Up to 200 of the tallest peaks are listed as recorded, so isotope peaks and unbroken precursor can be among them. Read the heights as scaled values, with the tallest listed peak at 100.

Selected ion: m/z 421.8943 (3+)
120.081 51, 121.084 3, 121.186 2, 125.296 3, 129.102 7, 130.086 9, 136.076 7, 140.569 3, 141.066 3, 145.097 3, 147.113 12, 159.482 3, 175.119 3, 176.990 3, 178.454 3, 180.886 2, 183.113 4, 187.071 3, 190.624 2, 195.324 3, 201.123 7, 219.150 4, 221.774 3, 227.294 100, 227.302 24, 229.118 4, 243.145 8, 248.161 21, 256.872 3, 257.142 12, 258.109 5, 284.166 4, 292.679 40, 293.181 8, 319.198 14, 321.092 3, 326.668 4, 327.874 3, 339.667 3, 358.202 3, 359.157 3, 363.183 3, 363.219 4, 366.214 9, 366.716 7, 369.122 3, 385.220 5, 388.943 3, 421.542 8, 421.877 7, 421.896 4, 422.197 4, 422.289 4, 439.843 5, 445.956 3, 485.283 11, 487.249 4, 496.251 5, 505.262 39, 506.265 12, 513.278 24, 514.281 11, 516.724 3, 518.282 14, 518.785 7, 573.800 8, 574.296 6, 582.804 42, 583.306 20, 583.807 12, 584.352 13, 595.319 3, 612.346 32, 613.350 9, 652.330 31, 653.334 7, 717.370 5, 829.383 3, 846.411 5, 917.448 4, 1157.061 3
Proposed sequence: VERQVFGEATK
ID confidence: 99%
Mods: none
Mass error: -0.7 ppm
Share of listed intensity explained: 58%
Protein: Cathepsin D (CTSD, P07339)
Position in protein: 174-184
Species: Homo sapiens
Annotated peaks: 147.113 = y1; 248.161 = y2; 319.198 = y3; 505.262 = y5; 652.330 = y6; 326.668 = y6 2+; 518.282 = y9 2+; 582.804 = y10 2+; 229.118 = b2; 385.220 = b3; 513.278 = b4; 257.142 = b4 2+; 612.346 = b5; 129.102 = y1-H2O; 130.086 = y1-NH3; 487.249 = y5-H2O; 573.800 = y10-H2O 2+; 496.251 = b4-NH3; 595.319 = b5-NH3; 201.123 = a2; 485.283 = a4; 584.352 = a5; 421.896 = parent 3+; 187.071 = internal GE; 258.109 = internal GEA; 359.157 = internal GEAT; 120.081 = immonium F; 121.084 = immonium F isotope; 506.265 = y5 isotope; 514.281 = b4 isotope; 518.785 = y9 2+ isotope; 583.306 = y10 2+ isotope; 583.807 = y10 2+ 2nd isotope; 613.350 = b5 isotope; 653.334 = y6 isotope

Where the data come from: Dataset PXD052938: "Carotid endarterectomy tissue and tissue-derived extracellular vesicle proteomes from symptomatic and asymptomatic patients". The origin of the sample is Homo sapiens. Proteins were cut into peptides with trypsin. Acquisition details: instrument Orbitrap Exploris 480, fragmentation HCD.